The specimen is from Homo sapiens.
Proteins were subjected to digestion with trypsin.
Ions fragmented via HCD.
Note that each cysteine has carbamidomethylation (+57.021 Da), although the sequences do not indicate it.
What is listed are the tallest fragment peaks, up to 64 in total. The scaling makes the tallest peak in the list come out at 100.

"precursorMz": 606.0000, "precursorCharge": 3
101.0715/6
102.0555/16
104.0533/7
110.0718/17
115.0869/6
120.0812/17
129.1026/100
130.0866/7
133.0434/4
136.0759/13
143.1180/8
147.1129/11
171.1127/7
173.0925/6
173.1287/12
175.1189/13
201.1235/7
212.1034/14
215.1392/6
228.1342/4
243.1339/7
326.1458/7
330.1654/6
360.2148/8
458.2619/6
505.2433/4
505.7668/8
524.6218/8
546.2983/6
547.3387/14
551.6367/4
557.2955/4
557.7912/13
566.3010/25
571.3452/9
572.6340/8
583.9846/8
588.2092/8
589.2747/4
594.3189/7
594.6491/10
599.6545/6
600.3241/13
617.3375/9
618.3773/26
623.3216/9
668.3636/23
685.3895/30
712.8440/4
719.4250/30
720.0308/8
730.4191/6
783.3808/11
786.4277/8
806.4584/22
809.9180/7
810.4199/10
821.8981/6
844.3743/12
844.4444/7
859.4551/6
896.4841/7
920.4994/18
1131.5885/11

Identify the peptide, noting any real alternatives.
* KSLELNPNNSTAMLRK [90%]

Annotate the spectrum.
102.0555: Imm-E
104.0533: Imm-M
129.1026: y1-H2O+
130.0866: y1-NH3+
147.1129: y1+
173.0925: internal TA
173.1287: internal SL-CO
201.1235: internal SL
212.1034: internal NP
215.1392: internal LE-CO
228.1342: internal LN
243.1339: internal LE
326.1458: internal NPN
330.1654: internal SLE
360.2148: y6++
458.2619: b4+
505.7668: b9++
547.3387: y4+
557.2955: y10-H2O++
557.7912: y10-NH3++
566.3010: y10++
571.3452: b5+
600.3241: p-NH3+++
618.3773: y5+
623.3216: y11++
668.3636: b6-NH3+
685.3895: b6+
719.4250: y6+
806.4584: y7+
844.4444: y15++
896.4841: b8+
920.4994: y8+
1131.5885: y10+

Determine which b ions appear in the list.
b4, b5, b6, b8 and b9.